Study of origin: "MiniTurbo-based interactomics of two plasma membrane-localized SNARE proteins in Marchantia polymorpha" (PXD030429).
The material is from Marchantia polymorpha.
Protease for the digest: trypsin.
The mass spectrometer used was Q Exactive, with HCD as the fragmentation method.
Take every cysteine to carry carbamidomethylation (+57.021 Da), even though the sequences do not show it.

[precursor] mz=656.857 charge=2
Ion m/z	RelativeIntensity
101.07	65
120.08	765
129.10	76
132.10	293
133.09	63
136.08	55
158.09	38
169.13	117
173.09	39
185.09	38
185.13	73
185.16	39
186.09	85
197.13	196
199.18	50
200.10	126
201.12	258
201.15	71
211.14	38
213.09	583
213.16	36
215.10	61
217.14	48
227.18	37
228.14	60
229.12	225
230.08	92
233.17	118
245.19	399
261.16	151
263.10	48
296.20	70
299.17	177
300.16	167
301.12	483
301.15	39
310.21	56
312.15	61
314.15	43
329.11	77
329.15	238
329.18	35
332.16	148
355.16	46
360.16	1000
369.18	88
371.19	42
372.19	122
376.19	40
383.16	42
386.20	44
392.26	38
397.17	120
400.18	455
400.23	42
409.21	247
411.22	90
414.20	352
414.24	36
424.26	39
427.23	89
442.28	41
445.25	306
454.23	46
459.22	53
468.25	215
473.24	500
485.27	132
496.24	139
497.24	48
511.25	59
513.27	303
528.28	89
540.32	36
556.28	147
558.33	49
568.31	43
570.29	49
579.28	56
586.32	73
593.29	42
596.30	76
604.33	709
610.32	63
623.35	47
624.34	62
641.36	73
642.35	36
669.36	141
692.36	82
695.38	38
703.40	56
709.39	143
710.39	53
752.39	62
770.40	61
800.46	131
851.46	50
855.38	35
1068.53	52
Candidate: VDNALPVPDFLL
ID confidence: 0.90
Also possible: none in contention
PTMs: none
Molecular formula: C62H97N13O18
Theoretical neutral mass: 1311.7075 Da
Backbone bonds with an ion: 9 of 11
Source protein: AP-3 complex subunit delta (Mp_1g21790, A0AAF6ASU4)
Stretches of unproven order: V1-D2, P8-D9
Interpreted peaks: 360.16 is PDF internal | 120.08 is imm. F | 604.33 is y5 | 473.24 is PDFL internal | 301.12 is DNA internal | 400.18 is b4 | 245.19 is y2 | 414.20 is DNAL internal | 513.27 is b5 | 132.10 is y1 | 409.21 is PVPD internal | 329.15 is b3 | 299.17 is NAL internal | 556.28 is PVPDF internal | 709.39 is b7 | 669.36 is PVPDFL internal | 496.24 is b5-NH3 | 485.27 is a5 | 800.46 is y7 | 372.19 is a4 | 692.36 is b7-NH3 | 586.32 is y5-H2O | 610.32 is b6 | 312.15 is VPD internal | 215.10 is b2 | 310.21 is LPV internal | 703.40 is y6 | 459.22 is VPDF internal | 1068.53 is b10 | 383.16 is b4-NH3 | 593.29 is b6-NH3 | 376.19 is DFL internal | 301.15 is a3 | 392.26 is y3 | 227.18 is y2-H2O